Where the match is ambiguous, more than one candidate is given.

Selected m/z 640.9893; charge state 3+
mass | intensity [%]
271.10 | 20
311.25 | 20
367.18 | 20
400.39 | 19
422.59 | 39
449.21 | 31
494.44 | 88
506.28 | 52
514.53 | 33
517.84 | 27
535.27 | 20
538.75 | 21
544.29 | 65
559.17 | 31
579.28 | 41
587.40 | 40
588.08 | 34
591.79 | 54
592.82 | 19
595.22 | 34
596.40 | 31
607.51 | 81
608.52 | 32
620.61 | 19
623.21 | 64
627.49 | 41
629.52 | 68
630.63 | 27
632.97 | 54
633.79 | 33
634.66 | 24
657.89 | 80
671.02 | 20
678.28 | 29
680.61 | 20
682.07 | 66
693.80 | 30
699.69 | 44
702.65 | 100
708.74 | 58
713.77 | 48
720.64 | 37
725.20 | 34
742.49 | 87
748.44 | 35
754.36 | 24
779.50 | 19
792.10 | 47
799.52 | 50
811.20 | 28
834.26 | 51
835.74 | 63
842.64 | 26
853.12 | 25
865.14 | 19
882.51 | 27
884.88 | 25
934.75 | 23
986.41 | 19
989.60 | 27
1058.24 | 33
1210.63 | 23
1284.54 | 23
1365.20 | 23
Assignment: RFVSAQGNQVNITGNC(+57.02)R
Probability: 99%
Modified residues: carbamidomethylation on C16
Molecular formula: C78H129N29O26S
Calculated mass: 1919.9384 Da
Cleavages seen: 5 of 16
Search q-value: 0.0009
Organism: Lactiplantibacillus plantarum
Measured neutral mass: 1919.946 Da
Stretches of unproven order: R1-V10, N15-R17
Identified fragments: 449.21 is y_3, 506.28 is y_4, 607.51 is y_5, 720.64 is y_6, 544.29 is b_10²⁺, 657.89 is b_12²⁺, 708.74 is b_13²⁺, 842.64 is b_8-H2O, 865.14 is b_16-H2O²⁺, 608.52 is y_5 isotope

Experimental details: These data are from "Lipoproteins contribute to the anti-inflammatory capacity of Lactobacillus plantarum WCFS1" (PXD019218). Biological source: Lactiplantibacillus plantarum WCFS1. Sample conditions: strain: WCFS1; material: culture supernatant proteins; medium: chemically defined medium; extract: TCA precipitation, SDS-PAGE gel slices; genotype: lgt deletion mutant; fraction: gel slice 5. Digestion was done with trypsin. The instrument was LTQ Orbitrap, and the fragmentation method was CID. Fragment tolerance: 0.5 m/z.